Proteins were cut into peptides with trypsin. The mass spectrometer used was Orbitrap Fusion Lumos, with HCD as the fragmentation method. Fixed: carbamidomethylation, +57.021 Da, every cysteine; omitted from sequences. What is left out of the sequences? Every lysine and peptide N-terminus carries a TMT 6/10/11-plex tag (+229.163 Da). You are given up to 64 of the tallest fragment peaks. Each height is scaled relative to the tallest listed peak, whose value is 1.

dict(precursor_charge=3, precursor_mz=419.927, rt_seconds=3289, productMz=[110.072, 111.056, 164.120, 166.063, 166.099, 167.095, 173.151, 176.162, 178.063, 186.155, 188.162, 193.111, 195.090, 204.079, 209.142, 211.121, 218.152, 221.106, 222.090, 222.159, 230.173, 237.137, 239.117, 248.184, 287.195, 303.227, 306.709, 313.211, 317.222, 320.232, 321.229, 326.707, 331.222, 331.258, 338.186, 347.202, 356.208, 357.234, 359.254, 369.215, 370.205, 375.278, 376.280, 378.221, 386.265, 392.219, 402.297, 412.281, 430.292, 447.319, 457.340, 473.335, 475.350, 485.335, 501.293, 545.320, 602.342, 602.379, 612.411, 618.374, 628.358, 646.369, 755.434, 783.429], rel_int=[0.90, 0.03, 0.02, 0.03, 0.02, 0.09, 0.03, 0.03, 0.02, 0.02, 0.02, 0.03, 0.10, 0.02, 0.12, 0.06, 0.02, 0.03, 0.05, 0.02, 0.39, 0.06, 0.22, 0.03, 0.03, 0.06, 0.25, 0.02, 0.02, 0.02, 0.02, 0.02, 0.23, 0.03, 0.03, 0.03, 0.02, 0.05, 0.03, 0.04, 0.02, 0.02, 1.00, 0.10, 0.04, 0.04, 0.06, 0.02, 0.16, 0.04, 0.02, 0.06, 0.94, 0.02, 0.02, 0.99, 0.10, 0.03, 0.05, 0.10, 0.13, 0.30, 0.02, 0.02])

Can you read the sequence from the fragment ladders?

The precursor's neutral mass is 1256.759 Da, given m/z 419.927 and charge 3+.

The y ladder begins at 19.018 (water plus a proton) and is read from the C-terminus:
y1 376.280: +357.262 = K(+229.16)
y2 475.350: +99.070 = V
y3 612.411: +137.061 = H
Interval from the last y ion to the full peptide (MH+): 645.36 = a stretch of undetermined residues

We read the b series from the N-terminus, starting from a proton (1.007):
b1 331.222: +330.215 = T with the terminal +229.16
b2 430.292: +99.070 = V
b3 545.320: +115.028 = D
b4 646.369: +101.049 = T
b5 783.429: +137.060 = H
The whole peptide (MH+ - H2O) lies 456.33 above the last b ion, matching a gap that could be K(+229.16) + V

Matched peptide: TVDTHVK. Calculated mass: 1256.749 Da.

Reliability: 0.99
Fragment annotation:
imm H	110.07
int HV-CO	209.14
int TH-CO	211.12
int TH-H2O	221.11
whole tag	230.17
int HV	237.14
int TH	239.12
a1	303.23
y3^2+	306.71
b1	331.22
int THV	338.19
y4^2+	357.23
y1-NH3	359.25
y1	376.28
b5^2+	392.22
a2	402.30
b2-H2O	412.28
b2	430.29
y2-H2O	457.34
y2	475.35
b3	545.32
y3	612.41
a4	618.37
b4-H2O	628.36
b4	646.37
a5	755.43
b5	783.43